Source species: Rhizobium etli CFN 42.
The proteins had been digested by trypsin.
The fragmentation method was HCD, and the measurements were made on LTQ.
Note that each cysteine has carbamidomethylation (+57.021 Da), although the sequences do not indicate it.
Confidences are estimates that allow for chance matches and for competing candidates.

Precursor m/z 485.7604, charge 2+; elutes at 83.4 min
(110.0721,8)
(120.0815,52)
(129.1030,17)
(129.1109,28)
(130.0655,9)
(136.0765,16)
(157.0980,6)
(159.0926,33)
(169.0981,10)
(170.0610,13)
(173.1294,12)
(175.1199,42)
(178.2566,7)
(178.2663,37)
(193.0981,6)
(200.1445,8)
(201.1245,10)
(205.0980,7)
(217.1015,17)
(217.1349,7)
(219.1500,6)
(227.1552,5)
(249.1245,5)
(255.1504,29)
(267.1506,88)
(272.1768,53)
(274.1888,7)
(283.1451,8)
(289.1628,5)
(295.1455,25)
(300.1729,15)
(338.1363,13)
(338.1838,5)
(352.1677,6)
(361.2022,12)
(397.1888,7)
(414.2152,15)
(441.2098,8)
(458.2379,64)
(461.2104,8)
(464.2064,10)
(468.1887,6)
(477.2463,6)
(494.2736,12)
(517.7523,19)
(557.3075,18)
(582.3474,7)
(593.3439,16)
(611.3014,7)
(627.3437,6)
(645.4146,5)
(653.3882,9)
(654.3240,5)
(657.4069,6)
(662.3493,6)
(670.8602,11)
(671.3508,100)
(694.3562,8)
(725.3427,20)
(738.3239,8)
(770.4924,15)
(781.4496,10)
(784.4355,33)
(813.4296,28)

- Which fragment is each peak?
  y1 at 175.12, y4 at 458.24, y5 at 557.31, y6 at 671.35, y7 at 784.44, b2 at 300.17, b3 at 414.22, y4-NH3 at 441.21, y6-NH3 at 654.32, b3-NH3 at 397.19, a2 at 272.18, p-NH3++ at 477.25, Imm-W at 159.09

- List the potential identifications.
    WLNVPADR (prob. 0.99)

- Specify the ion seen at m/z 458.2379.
  m/z: 458.2379 | Ion: y4 | Description: the last 4 residues (PADR), charge 1+

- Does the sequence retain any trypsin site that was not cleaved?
  No.